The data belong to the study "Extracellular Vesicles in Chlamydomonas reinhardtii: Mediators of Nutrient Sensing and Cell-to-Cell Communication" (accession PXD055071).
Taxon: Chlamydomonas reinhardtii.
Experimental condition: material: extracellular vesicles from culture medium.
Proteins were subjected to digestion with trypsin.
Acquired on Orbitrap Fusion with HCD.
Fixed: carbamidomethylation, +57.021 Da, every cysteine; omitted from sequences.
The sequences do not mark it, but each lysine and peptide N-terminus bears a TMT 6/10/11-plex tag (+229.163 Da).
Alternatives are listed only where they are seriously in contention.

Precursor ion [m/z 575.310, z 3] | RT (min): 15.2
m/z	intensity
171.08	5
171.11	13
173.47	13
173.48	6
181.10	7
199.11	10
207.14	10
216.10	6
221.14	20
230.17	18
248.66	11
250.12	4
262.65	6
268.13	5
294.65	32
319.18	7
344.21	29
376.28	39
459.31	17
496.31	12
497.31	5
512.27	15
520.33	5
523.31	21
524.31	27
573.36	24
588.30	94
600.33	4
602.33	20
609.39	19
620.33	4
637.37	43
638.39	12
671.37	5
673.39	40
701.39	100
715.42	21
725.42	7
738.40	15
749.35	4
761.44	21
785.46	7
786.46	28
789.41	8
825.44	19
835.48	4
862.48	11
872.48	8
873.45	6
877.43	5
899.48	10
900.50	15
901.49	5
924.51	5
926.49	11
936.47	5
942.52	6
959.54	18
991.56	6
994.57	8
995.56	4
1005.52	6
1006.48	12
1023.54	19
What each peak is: y1 +K at 376.28, y2 +M(ox) at 523.31, y3^2+ +N at 319.18, y4 +T at 738.40, y5 +S at 825.44, y6 +T at 926.49, y7 +P at 1023.54, y7^2+ at 512.27, b2 +GG at 344.21, b4 +PM(ox) at 588.30, b5 +L at 701.39, b7 +PT at 899.48, y2-CH4SO at 459.31, y3-CH4SO at 573.36, y3-NH3 at 620.33, y5-CH4SO at 761.44, y6-CH4SO at 862.48, y7-CH4SO at 959.54, y7-H2O at 1005.52, b4-CH4SO at 524.31, a5 at 673.39, tag ion at 230.17
Proposed peptide: GGPM(ox)LPTSTNM(ox)K (99%)
Elemental formula: C67[13C]8H128N16[15N]2O23S2
Order taken from the database: G1-G2, P3-M4